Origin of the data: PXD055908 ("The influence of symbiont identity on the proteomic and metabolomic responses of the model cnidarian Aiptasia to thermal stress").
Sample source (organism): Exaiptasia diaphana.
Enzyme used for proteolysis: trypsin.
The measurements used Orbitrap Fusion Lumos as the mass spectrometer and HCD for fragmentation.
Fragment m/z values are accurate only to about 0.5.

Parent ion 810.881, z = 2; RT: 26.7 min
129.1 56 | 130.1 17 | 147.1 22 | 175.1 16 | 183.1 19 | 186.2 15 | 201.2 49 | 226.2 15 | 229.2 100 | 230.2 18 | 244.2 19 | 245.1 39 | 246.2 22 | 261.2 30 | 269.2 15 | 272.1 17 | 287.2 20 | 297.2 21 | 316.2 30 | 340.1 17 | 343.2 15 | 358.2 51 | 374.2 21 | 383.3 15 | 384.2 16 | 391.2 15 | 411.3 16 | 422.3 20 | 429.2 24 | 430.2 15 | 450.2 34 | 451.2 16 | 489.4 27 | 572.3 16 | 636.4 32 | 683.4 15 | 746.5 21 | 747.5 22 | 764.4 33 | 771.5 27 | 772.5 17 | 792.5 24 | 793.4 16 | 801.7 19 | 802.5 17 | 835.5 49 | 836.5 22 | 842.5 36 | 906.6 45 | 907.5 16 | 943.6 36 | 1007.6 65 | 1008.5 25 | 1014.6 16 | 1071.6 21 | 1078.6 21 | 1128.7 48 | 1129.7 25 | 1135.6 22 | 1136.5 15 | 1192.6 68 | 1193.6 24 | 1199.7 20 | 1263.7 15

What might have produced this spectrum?
LDEAGGATAAQM(ox)DLNK 0.99

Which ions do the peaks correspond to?
147.1 -> y1; 261.2 -> y2; 374.2 -> y3; 489.4 -> y4; 636.4 -> y5; 764.4 -> y6; 835.5 -> y7; 906.6 -> y8; 1007.6 -> y9; 1078.6 -> y10; 1135.6 -> y11; 1192.6 -> y12; 1263.7 -> y13; 229.2 -> b2; 358.2 -> b3; 429.2 -> b4; 129.1 -> y1-H2O; 244.2 -> y2-NH3; 747.5 -> y6-NH3; 340.1 -> b3-H2O; 411.3 -> b4-H2O; 201.2 -> a2; 836.5 -> y7+i; 907.5 -> y8+i; 1008.5 -> y9+i; 1136.5 -> y11+i; 1193.6 -> y12+i

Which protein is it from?
Myosin heavy chain (A0A913XA98), residues 1136 to 1151; it is shared, with other genes numbering 1.